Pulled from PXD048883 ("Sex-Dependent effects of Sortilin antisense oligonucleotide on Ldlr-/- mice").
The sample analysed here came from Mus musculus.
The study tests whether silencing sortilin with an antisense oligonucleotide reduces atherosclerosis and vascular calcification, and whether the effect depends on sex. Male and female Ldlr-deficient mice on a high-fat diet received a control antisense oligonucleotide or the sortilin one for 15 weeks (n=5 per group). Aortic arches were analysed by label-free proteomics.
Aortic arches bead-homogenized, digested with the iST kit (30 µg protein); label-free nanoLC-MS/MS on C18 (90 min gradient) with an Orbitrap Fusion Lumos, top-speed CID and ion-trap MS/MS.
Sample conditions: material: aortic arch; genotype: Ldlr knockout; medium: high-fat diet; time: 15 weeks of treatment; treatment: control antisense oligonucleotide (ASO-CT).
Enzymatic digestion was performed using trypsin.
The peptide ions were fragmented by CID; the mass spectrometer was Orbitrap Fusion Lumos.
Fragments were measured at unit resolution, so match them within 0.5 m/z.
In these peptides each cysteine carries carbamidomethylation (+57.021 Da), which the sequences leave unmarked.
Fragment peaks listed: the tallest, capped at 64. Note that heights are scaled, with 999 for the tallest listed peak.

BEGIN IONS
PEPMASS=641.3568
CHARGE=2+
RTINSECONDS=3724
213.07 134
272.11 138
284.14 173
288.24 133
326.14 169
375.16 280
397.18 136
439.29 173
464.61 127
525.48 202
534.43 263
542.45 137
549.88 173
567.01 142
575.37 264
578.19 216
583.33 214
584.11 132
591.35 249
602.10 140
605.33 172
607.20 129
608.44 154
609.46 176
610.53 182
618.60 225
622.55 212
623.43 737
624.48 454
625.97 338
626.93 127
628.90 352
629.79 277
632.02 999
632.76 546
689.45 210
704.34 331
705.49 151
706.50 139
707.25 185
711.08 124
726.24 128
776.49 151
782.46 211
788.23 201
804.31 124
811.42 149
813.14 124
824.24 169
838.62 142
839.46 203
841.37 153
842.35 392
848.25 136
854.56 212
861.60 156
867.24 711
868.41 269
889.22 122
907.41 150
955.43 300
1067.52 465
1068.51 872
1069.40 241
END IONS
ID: LTSLYESLSLR
Est. probability: 0.99
Mods: none; Calculated monoisotopic mass: 1280.6976 Da; Mass error: +1.1 ppm; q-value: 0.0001; From protein: Serine/threonine-protein kinase MRCK alpha (Cdc42bpa, Q3UU96); Location: 786-796; Species: Mus musculus; Precursor neutral mass: 1280.699 Da; Residues whose order the peaks leave open: L1-T2, S3-L4, S7-L8, S9-R11
Fragment assignments: 284.14: b3-H2O, 288.24: y2 or y5^2+, 375.16: y3, 397.18: b4-H2O, 534.43: y9^2+, 575.37: y5, 578.19: b5, 632.02: parent-H2O^2+, 704.34: y6, 705.49: y6 M+1, 707.25: b6, 867.24: y7, 868.41: y7 M+1, 907.41: b8, 1067.52: y9